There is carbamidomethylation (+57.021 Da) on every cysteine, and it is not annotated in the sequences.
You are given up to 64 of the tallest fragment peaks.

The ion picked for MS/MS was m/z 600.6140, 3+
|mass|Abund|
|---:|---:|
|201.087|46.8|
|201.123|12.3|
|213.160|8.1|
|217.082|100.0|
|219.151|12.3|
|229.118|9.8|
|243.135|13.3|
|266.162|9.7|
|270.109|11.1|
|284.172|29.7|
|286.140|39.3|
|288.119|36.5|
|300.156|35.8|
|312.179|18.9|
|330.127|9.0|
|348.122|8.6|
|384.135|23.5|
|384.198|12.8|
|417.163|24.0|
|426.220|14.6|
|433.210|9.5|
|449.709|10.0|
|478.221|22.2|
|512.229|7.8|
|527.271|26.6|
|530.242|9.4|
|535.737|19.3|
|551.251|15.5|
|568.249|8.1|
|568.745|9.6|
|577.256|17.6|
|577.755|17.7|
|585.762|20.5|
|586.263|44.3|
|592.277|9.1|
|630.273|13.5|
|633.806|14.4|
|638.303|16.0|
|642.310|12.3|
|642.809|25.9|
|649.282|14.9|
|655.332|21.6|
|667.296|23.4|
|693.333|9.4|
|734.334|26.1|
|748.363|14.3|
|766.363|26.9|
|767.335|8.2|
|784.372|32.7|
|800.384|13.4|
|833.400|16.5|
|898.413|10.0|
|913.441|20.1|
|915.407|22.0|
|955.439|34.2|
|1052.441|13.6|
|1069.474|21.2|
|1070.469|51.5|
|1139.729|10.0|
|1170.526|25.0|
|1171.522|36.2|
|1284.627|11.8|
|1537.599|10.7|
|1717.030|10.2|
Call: SEAEVLTN[+0.9840]GNEQTNHR
P(correct): 0.99
Lower-ranked matches: -
Mods: deamidation on N8
Molecular formula: C71H114N24O31
Matched intensity: 59%
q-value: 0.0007
Protein match: Uncharacterized protein DDB_G0283357-like (LOC113509570, A0A6J1W7G9)
Protein positions: 283-298
Observed mass: 1798.820 Da
Residues the ladder does not order: S1-E2, H15-R16
Fragment annotation:
| m/z | ion |
|---|---|
| 217.082 | b2 |
| 1070.469 | y9 |
| 201.087 | int(EA) |
| 586.263 | y10++ |
| 288.119 | b3 |
| 1171.522 | y10 |
| 300.156 | int(AEV) |
| 955.439 | y8 |
| 784.372 | y6 |
| 766.363 | y6-H2O |
| 527.271 | y4 |
| 642.809 | y11++ |
| 417.163 | b4 |
| 478.221 | y8++ |
| 655.332 | y5 |
| 535.737 | y9++ |
| 312.179 | y2 |
| 577.755 | y10-NH3++ |
| 577.256 | y10-H2O++ |
| 638.303 | y5-NH3 |
| 426.220 | y3 |
| 633.806 | y11-H2O++ |
| 1052.441 | y9-H2O |
| 201.123 | int(EV-CO) |
| 270.109 | b3-H2O |
| 898.413 | y7 |
| 449.709 | y7++ |
| 229.118 | int(EV) |
| 767.335 | y6-NH3 |
| 213.160 | int(VL) |

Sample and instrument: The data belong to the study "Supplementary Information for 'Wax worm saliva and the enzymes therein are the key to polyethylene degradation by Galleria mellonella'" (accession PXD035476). Taxonomy: Galleria mellonella. Recorded for this sample: material: saliva; time: larva; medium: beeswax. Digest: trypsin. For these measurements the instrument was Q Exactive HF.